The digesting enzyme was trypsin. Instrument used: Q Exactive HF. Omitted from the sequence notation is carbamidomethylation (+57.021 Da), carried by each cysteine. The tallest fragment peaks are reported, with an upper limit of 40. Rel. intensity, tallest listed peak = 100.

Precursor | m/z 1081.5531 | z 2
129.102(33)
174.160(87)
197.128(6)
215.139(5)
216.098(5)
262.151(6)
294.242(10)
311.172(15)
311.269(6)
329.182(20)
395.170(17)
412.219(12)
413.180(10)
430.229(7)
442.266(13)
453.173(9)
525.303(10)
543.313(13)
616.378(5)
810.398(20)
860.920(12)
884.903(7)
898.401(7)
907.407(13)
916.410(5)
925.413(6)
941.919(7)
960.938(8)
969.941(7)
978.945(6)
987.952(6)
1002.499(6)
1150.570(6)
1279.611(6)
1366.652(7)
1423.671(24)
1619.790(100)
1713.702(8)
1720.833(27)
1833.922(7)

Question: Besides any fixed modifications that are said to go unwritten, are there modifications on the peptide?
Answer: No modification to report.

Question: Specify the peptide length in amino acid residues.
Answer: Residues: 19.

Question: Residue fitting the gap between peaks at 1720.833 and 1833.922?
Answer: Observed 113.089, residue mass 113.084, matched to leucine or isoleucine (L/I).

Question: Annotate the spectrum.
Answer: 197.128 is int. PV, 215.139 is int. IT, 216.098 is int. SQ, 262.151 is y(2)+, 311.172 is b(3)-H2O+, 329.182 is b(3)+, 430.229 is int. SQIT, 442.266 is b(4)+, 525.303 is b(5)-H2O+, 543.313 is b(5)+, 616.378 is y(5)+, 810.398 is y(14)++, 860.920 is y(15)++, 1150.570 is y(9)+, 1279.611 is y(10)+, 1366.652 is y(11)+, 1423.671 is y(12)+, 1619.790 is y(14)+, 1720.833 is y(15)+, 1833.922 is y(16)+

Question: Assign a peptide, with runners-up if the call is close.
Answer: LSQITPVGSEEEFEQLLSR (0.99)